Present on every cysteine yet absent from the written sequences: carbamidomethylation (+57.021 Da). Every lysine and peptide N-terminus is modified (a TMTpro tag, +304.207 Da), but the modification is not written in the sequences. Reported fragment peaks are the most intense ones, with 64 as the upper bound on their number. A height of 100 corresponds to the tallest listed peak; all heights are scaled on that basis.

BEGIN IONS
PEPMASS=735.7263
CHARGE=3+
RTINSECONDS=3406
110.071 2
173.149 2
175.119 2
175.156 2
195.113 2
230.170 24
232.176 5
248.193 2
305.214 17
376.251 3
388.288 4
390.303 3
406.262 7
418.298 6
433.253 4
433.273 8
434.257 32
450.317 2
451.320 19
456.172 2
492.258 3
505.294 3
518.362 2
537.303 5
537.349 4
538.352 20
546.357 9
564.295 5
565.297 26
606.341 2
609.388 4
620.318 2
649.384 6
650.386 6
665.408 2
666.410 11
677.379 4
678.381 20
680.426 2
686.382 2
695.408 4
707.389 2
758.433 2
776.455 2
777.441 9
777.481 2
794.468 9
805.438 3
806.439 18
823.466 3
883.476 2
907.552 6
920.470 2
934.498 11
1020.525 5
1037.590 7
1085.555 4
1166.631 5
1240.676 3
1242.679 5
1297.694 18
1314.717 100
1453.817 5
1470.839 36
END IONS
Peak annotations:
ion	m/z
tag ion	305.21
b1+	433.27
y1+	451.32
a2+	518.36
y2+	538.35
b2+	546.36
y3+	609.39
y4+	680.43
b4+	758.43
y5+	777.48
Candidate: QIPDQDENPSPAASK
Confidence: strong
Monoisotopic mass: 2204.1570 Da
Mass error: +0.0 ppm
Cleavages seen: 8 of 14
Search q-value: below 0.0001
Protein's organism: Mus musculus
Another precursor seems to contribute: EMLQQSK, charge 2, m/z 736.42; its peaks: b2+ 565.30, y3+ 666.41, b3+ 678.38, y4+ 794.47, b4+ 806.44, y5+ 907.55, b5+ 934.50

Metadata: The sample was obtained from Mus musculus. Proteins were cut into peptides with trypsin. Run on Orbitrap Fusion Lumos.